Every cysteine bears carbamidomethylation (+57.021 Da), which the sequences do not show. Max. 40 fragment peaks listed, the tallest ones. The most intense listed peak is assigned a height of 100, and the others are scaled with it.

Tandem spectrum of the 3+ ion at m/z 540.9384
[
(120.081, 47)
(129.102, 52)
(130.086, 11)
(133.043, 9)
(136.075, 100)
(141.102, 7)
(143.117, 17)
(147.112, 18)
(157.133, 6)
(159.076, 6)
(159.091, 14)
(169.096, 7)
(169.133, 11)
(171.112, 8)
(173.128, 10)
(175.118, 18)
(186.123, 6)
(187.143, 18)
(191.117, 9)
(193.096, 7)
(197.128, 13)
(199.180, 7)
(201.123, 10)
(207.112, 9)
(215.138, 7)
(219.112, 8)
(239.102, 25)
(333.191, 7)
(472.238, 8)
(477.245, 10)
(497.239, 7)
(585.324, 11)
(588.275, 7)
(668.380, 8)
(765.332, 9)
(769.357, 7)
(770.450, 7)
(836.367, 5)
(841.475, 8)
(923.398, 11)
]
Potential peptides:
#1 TLPTYCIAHSLGCK	possible
What each peak is: 147.112 is y1, 477.245 is y4, 215.138 is b2, 129.102 is y1-H2O, 130.086 is y1-NH3, 197.128 is b2-H2O, 187.143 is a2, 133.043 is immonium C(cam), 136.075 is immonium Y

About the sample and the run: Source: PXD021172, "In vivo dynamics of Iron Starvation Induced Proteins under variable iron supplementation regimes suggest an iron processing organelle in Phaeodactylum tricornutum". Sample from Phaeodactylum tricornutum. Sample details: material: cells. Digestion of the proteins employed trypsin. Acquisition instrument: Q Exactive Plus.